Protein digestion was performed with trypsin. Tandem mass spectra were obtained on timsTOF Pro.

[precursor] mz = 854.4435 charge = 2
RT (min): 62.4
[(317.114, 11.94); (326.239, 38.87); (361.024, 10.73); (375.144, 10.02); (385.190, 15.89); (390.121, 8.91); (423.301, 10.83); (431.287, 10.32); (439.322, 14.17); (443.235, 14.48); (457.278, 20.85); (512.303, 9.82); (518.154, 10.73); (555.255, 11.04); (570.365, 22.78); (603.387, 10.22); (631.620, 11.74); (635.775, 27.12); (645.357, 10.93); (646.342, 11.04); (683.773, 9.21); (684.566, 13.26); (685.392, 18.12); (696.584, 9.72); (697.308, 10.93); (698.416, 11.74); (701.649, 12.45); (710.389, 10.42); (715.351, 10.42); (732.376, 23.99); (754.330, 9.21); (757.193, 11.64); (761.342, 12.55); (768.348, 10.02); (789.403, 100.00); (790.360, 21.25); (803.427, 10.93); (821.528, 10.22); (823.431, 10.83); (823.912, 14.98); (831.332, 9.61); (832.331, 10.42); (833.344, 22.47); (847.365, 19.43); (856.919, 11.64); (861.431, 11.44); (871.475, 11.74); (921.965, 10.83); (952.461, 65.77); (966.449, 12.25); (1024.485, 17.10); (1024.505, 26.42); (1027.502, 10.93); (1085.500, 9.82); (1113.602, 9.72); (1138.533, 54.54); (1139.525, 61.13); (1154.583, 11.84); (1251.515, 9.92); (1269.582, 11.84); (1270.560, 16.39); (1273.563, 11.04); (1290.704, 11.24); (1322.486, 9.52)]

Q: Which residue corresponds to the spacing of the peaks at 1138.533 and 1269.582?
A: The difference is 131.049, which corresponds to methionine (M), residue mass 131.040.

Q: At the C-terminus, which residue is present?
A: The residue is arginine (R).

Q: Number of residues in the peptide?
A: 15 amino acid residues.

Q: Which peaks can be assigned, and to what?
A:
645.357: y5
732.376: y6
789.403: y7
952.461: y8
1138.533: y10
1269.582: y11
326.239: b3
439.322: b4
570.365: b5
685.392: b6
715.351: y6-NH3
457.278: int. IVLM

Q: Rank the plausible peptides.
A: IIVLMDAYGSELVER (99%)

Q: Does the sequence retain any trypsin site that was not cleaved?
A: The peptide contains none.